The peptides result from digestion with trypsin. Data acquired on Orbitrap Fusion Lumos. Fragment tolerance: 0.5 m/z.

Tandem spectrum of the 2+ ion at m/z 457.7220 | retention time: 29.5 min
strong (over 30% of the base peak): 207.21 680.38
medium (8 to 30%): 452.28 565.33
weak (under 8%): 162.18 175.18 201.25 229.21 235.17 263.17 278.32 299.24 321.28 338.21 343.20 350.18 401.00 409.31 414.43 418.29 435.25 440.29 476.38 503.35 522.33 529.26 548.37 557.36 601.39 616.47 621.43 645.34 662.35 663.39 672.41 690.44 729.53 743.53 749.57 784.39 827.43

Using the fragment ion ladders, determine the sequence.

Neutral precursor mass: 913.429 Da, from m/z 457.7220 at charge 2+.

y series (read from the C-terminus; start 19.018, water plus a proton):
y1 175.18: +156.16 = R
y2 338.21: +163.03 = Y
y3 452.28: +114.07 = N
y4 565.33: +113.05 = L/I
y5 680.38: +115.05 = D
y6 827.43: +147.05 = F
MH+ exceeds the last y ion by 87.01, corresponding to S

b series, read from the N-terminus, beginning at a proton (1.007):
b2 235.17: +234.16 = a gap consistent with A + Y, or F + S, or H + P, or M(+15.99) + S
b3 350.18: +115.01 = D

The peptide comes out as SFDLNYR, calculated mass 913.429 Da. Telling L from I takes more than these masses.

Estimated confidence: 0.99
Assignments: 175.18 y1, 207.21 a2, 235.17 b2, 338.21 y2, 350.18 b3, 452.28 y3, 565.33 y4, 662.35 y5-H2O, 680.38 y5, 827.43 y6